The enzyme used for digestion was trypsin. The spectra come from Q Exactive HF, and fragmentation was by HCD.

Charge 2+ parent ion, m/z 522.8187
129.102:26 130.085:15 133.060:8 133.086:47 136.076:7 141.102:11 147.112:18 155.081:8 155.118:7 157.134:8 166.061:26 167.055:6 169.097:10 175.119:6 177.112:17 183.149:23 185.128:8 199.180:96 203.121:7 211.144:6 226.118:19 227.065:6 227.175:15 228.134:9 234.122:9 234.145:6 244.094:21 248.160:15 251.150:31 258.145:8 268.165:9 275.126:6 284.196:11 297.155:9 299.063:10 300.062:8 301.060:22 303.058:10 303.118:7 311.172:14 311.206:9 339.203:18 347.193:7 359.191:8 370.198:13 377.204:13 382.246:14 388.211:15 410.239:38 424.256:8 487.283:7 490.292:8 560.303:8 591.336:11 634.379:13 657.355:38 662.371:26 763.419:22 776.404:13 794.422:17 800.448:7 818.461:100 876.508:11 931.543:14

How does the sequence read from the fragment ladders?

Precursor m/z 522.8187, charge 2+, neutral mass 1043.623 Da.

y series, C-terminal end first, starting from the mass of water plus a proton (19.018):
y1 147.112: +128.094 = K
y2 248.160: +101.048 = T
y3 377.204: +129.044 = E
y5 591.336: +214.132 = a mass that would fit L/I + T
y6 662.371: +71.035 = A
y(n) 818.461: +156.090 = a mass that would fit R, or G + V
y(n) 931.543: +113.082 = L/I
Going from the last y ion to the whole peptide (MH+): 113.09 = L/I

Stepping through the b ions from the N-terminus, beginning from a proton (1.007):
b2 227.175: +226.168 = maybe L/I + L/I
b3 284.196: +57.021 = G

The complement of y 662.371 lies 99.07 from b 284.196: V

That gives LLGVA[214.132 Da]ETK; these steps do not settle the rest. I and L are not distinguished.

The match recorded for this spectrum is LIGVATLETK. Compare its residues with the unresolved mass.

TL weighs 214.132, for the gap of 214.132.
Total: 1043.623 Da calculated, 1043.623 Da from the precursor.

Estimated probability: 99%
Marked peaks:
m/z 147.112: y1
m/z 248.160: y2
m/z 377.204: y3
m/z 591.336: y5
m/z 662.371: y6
m/z 818.461: y8
m/z 931.543: y9
m/z 227.175: b2
m/z 284.196: b3
m/z 129.102: y1-H2O
m/z 130.085: y1-NH3
m/z 359.191: y3-H2O
m/z 800.448: y8-H2O
m/z 199.180: a2
m/z 228.134: int(GVA)